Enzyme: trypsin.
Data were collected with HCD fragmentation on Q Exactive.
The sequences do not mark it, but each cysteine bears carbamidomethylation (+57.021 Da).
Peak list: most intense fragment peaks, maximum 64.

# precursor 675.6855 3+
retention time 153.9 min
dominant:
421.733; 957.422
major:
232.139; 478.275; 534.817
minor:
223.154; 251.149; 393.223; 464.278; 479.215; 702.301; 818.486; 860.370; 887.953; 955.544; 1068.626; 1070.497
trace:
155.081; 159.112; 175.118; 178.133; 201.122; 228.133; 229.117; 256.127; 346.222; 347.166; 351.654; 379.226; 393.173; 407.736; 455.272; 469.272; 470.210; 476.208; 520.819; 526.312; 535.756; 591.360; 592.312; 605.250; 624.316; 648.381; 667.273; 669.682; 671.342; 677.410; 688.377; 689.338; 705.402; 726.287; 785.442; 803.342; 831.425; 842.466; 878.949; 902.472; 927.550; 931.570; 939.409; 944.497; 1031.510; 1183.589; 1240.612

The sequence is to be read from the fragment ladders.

The 3+ precursor ion, m/z 675.6855, has neutral mass 2024.035 Da.

y ions: C-terminus first, starting mass water plus a proton (19.018):
y1 175.118: +156.100 = R
y2 232.139: +57.021 = G
y3 347.166: +115.027 = possibly D
y4 476.208: +129.042 = E
y5 605.250: +129.042 = E
y6 702.301: +97.051 = P
y7 803.342: +101.041 = T
y8 860.370: +57.028 = G
y9 957.422: +97.052 = P
y10 1070.497: +113.075 = L/I
y11 1183.589: +113.092 = L/I
y12 1240.612: +57.023 = G
The whole peptide (MH+) lies 784.43 above the last y ion, matching a gap that this step does not resolve

b ions: N-terminus first, starting mass one proton (1.007):
b2 251.149: +250.142 = a gap, perhaps H + L/I
b4 478.275: +227.126 = a gap, perhaps A + R, or L/I + N, or Q + V
b5 591.360: +113.085 = L/I
b6 648.381: +57.021 = G
b7 785.442: +137.061 = H
b8 842.466: +57.024 = G
b9 955.544: +113.078 = L/I
b10 1068.626: +113.082 = L/I

So far the sequence reads {250.142}{227.126}LGHGLLPGTPEE{115.027}GR, with masses in place of the unread parts. L is written for L/I.

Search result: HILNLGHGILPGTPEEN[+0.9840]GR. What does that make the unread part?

Gap 250.142 -> HI (250.143)
Gap 227.126 -> LN (227.127)
Gap 115.027 -> N[+0.9840] (115.027)
Calculated mass 2024.044 Da; observed 2024.035 Da.

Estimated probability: 99%
Matched peaks: 155.08: internal PG; 175.12: y1; 223.15: a2; 228.13: internal LN; 232.14: y2; 251.15: b2; 256.13: internal PGT; 346.22: b3-H2O; 347.17: y3; 351.65: y6²⁺; 393.17: y7-H2O²⁺; 393.22: b7²⁺; 421.73: b8²⁺; 469.27: b9-H2O²⁺; 470.21: y9-H2O²⁺; 476.21: y4; 478.28: b4; 479.22: y9²⁺; 534.82: b10²⁺; 535.76: y10²⁺; 591.36: b5; 605.25: y5; 648.38: b6; 669.68: prec-H2O³⁺; 689.34: y13²⁺; 702.30: y6; 785.44: b7; 803.34: y7; 842.47: b8; 860.37: y8; 878.95: y17-H2O²⁺; 887.95: y17²⁺; 927.55: a9; 939.41: y9-H2O; 944.50: y18²⁺; 955.54: b9; 957.42: y9; 1068.63: b10; 1070.50: y10; 1183.59: y11; 1240.61: y12